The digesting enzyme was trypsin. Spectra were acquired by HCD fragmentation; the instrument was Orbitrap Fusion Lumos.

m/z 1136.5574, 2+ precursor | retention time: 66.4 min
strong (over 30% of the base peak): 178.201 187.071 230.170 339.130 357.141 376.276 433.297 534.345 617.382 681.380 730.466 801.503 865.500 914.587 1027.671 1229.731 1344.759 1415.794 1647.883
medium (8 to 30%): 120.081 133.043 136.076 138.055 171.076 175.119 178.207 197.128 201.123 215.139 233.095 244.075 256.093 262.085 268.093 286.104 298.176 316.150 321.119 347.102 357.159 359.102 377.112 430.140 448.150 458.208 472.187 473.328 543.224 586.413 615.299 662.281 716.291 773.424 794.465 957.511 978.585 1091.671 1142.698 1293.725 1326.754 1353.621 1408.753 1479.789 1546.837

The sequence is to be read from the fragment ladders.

The neutral mass of the precursor (m/z 1136.5574, 2+) is 2271.100 Da.

Starting from water plus a proton (19.018), the y series reads from the C-terminus:
y1 376.276: +357.258 = K(+229.16)
y2 433.297: +57.021 = G
y3 534.345: +101.048 = T
y4 681.380: +147.035 = M(+15.99)
y5 794.465: +113.085 = L/I
y6 865.500: +71.035 = A
y7 978.585: +113.085 = L/I
y8 1091.671: +113.086 = L/I
y10 1293.725: +202.054 = a mass that would fit D + S
y11 1408.753: +115.028 = D
y12 1479.789: +71.036 = A
Delta mass, final y ion to intact peptide (MH+): 792.32 = an open gap

b series, read from the N-terminus, starting from a proton (1.007):
b ion 187.071: +186.064 = a mass that would fit W, or A + D, or E + G
b ion 347.102: +160.031 = C(+57.02)
b ion 448.150: +101.048 = T
b ion 662.281: +214.131 = a mass that would fit L/I + T

Given the precursor mass, the b ion at 662.281 and the y ion at 1479.789 break bonds that are 131.04 apart: M

These steps get as far as (186.064 Da)C(+57.02)T(214.131 Da)MAD(202.054 Da)LLALM(+15.99)TGK(+229.16), leaving the gaps open. L is written for L/I.

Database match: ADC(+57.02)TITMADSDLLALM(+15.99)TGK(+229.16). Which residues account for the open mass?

- AD: calculated 186.064, observed 186.064
- IT: calculated 214.132, observed 214.131
- SD: calculated 202.059, observed 202.054
Peptide mass: 2271.100 Da (calculated).

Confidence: almost certain, 99%
Peak annotations:
133.043 imm. C(cam)
187.071 b2
230.170 tag ion
316.150 internal-SDL
347.102 b3
359.102 internal-DC(+57.02)T-H2O
376.276 y1
377.112 internal-DC(+57.02)T
430.140 b4-H2O
433.297 y2
448.150 b4
534.345 y3
543.224 b5-H2O
617.382 y4-CH4SO
662.281 b6
681.380 y4
730.466 y5-CH4SO
794.465 y5
801.503 y6-CH4SO
865.500 y6
914.587 y7-CH4SO
978.585 y7
1027.671 y8-CH4SO
1091.671 y8
1142.698 y9-CH4SO
1229.731 y10-CH4SO
1293.725 y10
1344.759 y11-CH4SO
1408.753 y11
1415.794 y12-CH4SO
1479.789 y12
1546.837 y13-CH4SO
1647.883 y14-CH4SO